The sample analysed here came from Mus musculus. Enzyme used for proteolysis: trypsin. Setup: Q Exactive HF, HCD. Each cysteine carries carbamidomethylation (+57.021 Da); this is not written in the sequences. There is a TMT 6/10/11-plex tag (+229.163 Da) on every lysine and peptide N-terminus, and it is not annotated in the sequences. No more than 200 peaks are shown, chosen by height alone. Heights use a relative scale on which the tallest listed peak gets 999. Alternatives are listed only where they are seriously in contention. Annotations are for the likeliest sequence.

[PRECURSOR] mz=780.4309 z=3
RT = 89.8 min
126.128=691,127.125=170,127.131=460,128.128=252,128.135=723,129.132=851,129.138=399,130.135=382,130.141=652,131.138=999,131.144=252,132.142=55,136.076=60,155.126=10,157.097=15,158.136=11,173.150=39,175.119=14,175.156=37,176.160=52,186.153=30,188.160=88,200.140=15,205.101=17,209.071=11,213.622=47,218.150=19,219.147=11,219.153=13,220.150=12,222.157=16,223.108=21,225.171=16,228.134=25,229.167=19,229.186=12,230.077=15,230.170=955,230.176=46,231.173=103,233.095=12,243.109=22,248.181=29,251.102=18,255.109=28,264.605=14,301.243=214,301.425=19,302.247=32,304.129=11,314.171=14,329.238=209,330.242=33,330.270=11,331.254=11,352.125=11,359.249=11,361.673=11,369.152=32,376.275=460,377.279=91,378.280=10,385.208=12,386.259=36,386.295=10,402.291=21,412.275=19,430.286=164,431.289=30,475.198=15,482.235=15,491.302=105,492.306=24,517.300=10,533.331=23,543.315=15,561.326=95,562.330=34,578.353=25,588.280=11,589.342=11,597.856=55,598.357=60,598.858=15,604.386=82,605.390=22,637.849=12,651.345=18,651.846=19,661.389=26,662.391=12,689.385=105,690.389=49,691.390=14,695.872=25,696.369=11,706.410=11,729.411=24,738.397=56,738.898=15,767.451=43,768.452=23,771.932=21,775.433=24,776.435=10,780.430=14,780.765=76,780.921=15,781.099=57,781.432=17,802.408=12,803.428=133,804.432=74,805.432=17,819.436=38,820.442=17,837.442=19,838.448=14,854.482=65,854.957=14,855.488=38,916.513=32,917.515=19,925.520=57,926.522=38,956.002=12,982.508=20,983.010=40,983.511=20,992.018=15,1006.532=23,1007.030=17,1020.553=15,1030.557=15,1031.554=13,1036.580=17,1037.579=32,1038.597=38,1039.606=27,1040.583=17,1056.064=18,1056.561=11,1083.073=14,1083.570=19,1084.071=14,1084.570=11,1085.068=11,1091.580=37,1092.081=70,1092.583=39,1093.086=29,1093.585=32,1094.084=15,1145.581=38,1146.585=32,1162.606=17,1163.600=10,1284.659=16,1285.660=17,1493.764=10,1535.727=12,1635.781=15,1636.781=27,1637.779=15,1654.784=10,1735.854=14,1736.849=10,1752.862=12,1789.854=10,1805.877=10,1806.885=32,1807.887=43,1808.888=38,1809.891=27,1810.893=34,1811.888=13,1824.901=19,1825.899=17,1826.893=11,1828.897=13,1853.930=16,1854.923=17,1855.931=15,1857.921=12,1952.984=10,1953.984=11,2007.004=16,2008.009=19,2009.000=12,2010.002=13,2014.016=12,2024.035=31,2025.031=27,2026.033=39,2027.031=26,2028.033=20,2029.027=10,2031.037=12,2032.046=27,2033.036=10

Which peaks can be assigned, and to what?
tag reporter = 131.138, intact tag = 230.170, tag reporter = 129.132, tag reporter = 128.135, tag reporter = 126.128, tag reporter = 130.141, tag reporter = 127.131, y1 = 376.275, tag reporter = 129.138, tag reporter = 130.135, tag reporter = 128.128, tag reporter = 131.144, a1 = 301.243, b1 = 329.238, tag reporter = 127.125, b2 = 430.286, b5 = 803.428, b4 = 689.385, y2 = 491.302, intact tag iso1 = 231.173, b3 = 561.326, y1 iso1 = 377.279, y3 = 604.386, b5 iso1 = 804.432, y5 = 854.482, y8^2 iso1 = 598.357, Imm-Y = 136.076, y6 = 925.520, y8^2 = 597.856, tag reporter iso1 = 132.142, b4 iso1 = 690.389, y4 = 767.451, b15^2 iso1 = 983.010, y7 = 1038.597, y6 iso1 = 926.522, b8 = 1145.581, y5 iso1 = 855.488, b3 iso1 = 562.330, b1 iso1 = 330.242, b8 iso1 = 1146.585, a1 iso1 = 302.247, b6 = 916.513, b2 iso1 = 431.289, y7 iso1 = 1039.606, a4 = 661.389, internal NL = 228.134, y2 iso1 = 492.306, a5 = 775.433, y4 iso1 = 768.452, a3 = 533.331, y3 iso1 = 605.390, internal QN = 243.109, a2 = 402.291, internal SY-CO = 223.108, b15^2 = 982.508, b15^2 iso2 = 983.511, b2-H2O = 412.275, b9^2 iso1 = 651.846, b6 iso1 = 917.515, b9^2 = 651.345, internal SY = 251.102, internal TM-CO = 205.101, b9-NH3 iso1 = 1285.660, b5 iso2 = 805.432, b9-NH3 = 1284.659, y8^2 iso2 = 598.858, b7 = 1030.557, internal NL-CO = 200.140, internal ND = 230.077, b3-H2O = 543.315, internal TMQN = 475.198, b4 iso2 = 691.390, precursor^3 = 780.430, b7 iso1 = 1031.554, a4 iso1 = 662.391, internal TM = 233.095, y8-NH3^2 = 589.342, y1-NH3 = 359.249, a5 iso1 = 776.435, y1 iso2 = 378.280

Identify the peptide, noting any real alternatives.
VTMQNLNDRLASYLDK [99%]

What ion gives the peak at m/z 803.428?
The annotation at m/z 803.428 is b5, which stands for the first 5 residues (VTMQN), charge 1+.